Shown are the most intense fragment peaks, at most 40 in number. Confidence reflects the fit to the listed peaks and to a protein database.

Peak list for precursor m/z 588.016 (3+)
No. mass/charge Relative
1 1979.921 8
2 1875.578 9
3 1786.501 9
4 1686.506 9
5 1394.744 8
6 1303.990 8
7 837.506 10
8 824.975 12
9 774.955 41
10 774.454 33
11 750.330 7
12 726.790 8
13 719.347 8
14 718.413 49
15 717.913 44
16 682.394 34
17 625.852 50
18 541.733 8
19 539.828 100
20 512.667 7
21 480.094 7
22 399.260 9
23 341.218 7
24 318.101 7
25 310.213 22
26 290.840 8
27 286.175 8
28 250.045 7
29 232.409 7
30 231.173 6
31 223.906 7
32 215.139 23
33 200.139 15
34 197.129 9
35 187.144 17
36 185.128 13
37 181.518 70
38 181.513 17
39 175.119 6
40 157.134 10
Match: LTIALGDPQPLQALRR
Est. probability: 90%
Formula: C78H136N24O22 | Monoisotopic mass: 1761.0261 Da | Share of listed intensity explained: 65% | Backbone bonds with an ion: 7 of 15 | From protein: Uncharacterized protein (CHLRE_02g084150v5, A0A2K3E0P6) | Protein positions: 819-834 | Order not fixed by the main ion series: G6-D7, P8-R15
Assigned peaks: 157.134 (IA-28 internal), 175.119 (y1), 185.128 (IA internal), 187.144 (a2), 197.129 (b2-18), 215.139 (b2), 286.175 (TIA internal), 310.213 (b3-18), 399.260 (b4), 539.828 (y9(2+)), 625.852 (y11(2+)), 682.394 (y12(2+)), 717.913 (y13(2+)), 718.413 (y13(2+) iso1), 774.454 (y14(2+)), 774.955 (y14(2+) iso1), 824.975 (y15(2+))

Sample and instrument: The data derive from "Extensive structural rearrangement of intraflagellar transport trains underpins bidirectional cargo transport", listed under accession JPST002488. The sample was sourced from Chlamydomonas reinhardtii. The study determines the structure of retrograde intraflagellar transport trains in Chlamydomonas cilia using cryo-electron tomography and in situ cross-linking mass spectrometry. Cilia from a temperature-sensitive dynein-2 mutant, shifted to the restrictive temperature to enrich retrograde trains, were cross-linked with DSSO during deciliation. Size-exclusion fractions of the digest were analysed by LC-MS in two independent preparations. Deciliated cilia cross-linked in situ with 1 mM DSSO, acetone precipitated, reduced, alkylated, digested with trypsin/LysC, C18 desalted, fractionated by Superdex 30 size exclusion chromatography; Orbitrap Eclipse LC-MS with FAIMS at several compensation voltages. Sample details: strain: CC-4422 (dhc1b-3, mt+); genotype: dhc1b-3 temperature-sensitive dynein-2 heavy chain mutant; material: cilia; treatment: 34 °C for 10 hours, in situ DSSO cross-linking; medium: Tris-acetate-phosphate (TAP); extract: DSSO cross-linked peptides, size exclusion chromatography fraction; fraction: SEC C4. The proteins had been digested by trypsin. These spectra were measured on Orbitrap Eclipse.